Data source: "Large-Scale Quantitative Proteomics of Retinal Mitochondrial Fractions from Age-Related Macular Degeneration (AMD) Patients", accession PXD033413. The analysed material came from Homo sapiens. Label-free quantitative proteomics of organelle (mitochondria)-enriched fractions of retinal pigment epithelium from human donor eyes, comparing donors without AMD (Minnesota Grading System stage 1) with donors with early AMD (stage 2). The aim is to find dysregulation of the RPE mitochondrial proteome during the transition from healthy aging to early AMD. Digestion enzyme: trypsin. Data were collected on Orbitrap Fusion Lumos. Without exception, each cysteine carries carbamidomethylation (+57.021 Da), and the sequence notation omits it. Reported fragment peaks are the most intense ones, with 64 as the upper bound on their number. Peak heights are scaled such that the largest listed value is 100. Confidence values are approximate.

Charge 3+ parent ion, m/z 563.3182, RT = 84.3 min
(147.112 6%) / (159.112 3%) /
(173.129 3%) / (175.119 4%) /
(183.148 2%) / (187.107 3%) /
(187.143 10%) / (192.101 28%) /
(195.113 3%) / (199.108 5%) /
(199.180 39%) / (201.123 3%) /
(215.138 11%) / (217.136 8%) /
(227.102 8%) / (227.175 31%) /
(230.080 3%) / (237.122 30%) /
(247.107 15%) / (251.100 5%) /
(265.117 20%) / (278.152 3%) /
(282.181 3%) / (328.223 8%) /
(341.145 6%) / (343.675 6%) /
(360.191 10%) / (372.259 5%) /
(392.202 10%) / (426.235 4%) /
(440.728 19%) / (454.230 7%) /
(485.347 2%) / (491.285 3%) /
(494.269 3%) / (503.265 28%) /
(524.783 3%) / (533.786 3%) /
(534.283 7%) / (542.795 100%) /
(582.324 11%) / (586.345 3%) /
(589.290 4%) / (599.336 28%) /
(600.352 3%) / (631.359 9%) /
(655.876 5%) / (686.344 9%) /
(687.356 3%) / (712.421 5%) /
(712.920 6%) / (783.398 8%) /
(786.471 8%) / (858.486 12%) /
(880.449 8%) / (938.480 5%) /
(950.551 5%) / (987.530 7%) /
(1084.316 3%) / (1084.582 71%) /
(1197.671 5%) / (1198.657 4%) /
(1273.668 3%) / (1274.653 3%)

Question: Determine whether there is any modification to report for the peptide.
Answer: No, there is none to report.

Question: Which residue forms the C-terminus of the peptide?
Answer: K = lysine.

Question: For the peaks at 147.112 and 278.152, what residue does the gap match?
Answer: For a gap of 131.040, the match is methionine (M), with residue mass 131.040.

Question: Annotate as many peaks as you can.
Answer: y(1) at 147.112; int TI-CO at 187.143; int PE-CO at 199.108; int II-CO at 199.180; int TI at 215.138; int PE at 227.102; int II at 227.175; a(2) at 237.122; b(2)-H2O at 247.107; b(2) at 265.117; y(2) at 278.152; int TII at 328.223; int PEN at 341.145; b(3)-H2O at 360.191; int IPEN at 454.230; b(4) at 491.285; y(8)++ at 494.269; y(4) at 503.265; y(9)-H2O++ at 533.786; y(9)-NH3++ at 534.283; y(9)++ at 542.795; int PENLK at 582.324; y(10)++ at 599.336; y(5) at 631.359; y(11)++ at 655.876; y(12)++ at 712.421; y(12)++ isotope at 712.920; y(7) at 858.486; y(8) at 987.530; y(9) at 1084.582; y(10) at 1197.671

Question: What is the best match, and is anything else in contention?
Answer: YTIIIPENLKPQMK
Assignment confidence: 99%
Other contenders: n/a

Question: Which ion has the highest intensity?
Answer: The signal at m/z 542.795 corresponds to y(9)++, namely the last 9 residues (PENLKPQMK), charge 2+.